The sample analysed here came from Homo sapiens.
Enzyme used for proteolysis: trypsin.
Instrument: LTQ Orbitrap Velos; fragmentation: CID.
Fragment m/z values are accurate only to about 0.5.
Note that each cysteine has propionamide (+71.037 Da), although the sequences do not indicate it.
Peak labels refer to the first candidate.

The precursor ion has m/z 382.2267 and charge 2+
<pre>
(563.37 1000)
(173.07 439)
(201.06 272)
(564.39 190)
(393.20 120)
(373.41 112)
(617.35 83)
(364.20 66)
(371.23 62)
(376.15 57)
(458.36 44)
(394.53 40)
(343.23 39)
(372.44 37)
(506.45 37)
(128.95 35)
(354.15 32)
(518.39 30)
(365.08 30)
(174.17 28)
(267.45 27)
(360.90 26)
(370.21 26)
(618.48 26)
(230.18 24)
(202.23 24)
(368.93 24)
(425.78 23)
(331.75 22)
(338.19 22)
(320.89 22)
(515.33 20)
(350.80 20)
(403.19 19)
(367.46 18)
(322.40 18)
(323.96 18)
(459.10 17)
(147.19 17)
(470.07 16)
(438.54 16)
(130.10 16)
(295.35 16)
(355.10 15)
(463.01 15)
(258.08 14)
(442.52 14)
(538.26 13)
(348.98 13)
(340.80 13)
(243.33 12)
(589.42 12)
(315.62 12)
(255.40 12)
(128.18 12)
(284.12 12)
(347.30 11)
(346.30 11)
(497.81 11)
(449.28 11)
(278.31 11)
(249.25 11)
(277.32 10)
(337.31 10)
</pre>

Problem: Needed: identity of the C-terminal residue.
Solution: It is arginine (R).

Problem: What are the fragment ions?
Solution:
ion	m/z
y3+ +AFR	393.20
y4+ +L	506.45
y5+ +G	563.37
y6++ +V	331.75
b2+ +TV	201.06
b4+ +GL	371.23
y3-NH3+	376.15
a2+	173.07
a3+	230.18
a4+	343.23
prec-H2O++	373.41
y5+ isotope	564.39

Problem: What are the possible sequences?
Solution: TVGLAFR 99%

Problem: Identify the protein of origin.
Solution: Elongin-B (ELOB, Q15370), residues 74 to 80.

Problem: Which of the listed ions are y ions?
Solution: y3, y4, y5 and y6.